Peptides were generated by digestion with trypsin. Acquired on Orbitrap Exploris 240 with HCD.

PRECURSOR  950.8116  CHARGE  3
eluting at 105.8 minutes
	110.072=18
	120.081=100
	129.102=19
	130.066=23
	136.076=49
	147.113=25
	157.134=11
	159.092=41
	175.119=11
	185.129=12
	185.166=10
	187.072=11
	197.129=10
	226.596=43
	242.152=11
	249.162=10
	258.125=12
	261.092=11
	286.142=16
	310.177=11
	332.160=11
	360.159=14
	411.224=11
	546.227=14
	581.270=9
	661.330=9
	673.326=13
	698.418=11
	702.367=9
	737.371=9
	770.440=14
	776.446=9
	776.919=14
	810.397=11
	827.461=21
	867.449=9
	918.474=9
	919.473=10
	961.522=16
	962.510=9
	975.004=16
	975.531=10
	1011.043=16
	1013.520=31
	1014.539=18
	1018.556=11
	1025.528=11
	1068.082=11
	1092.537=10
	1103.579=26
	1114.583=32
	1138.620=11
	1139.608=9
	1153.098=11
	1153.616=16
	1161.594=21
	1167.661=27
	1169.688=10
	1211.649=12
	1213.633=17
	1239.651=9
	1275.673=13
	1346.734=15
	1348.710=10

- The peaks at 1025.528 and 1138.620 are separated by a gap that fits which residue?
  With a residue mass of 113.084, leucine or isoleucine (L/I) matches the gap of 113.092.

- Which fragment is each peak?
  147.11 is y1+ +K; 310.18 is y2+ +Y; 411.22 is y3+ +T; 1025.53 is y8+; 1138.62 is y9+ +I; 1275.67 is y10+ +H; 1346.73 is y11+ +A; 918.47 is y16++; 975.00 is y17++ +L; 1103.58 is y19++ +WA; 1153.10 is y20++ +V; 286.14 is b3+ +VGE; 546.23 is b5+ +ME; 129.10 is a2+; 360.16 is int. MEV; 110.07 is imm. H; 120.08 is imm. F; 136.08 is imm. Y; 159.09 is imm. W

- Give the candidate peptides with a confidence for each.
  - VGEMEVWALEGFGVAHILQEMLTYK (confidence 0.99)

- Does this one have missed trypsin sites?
  Zero missed sites.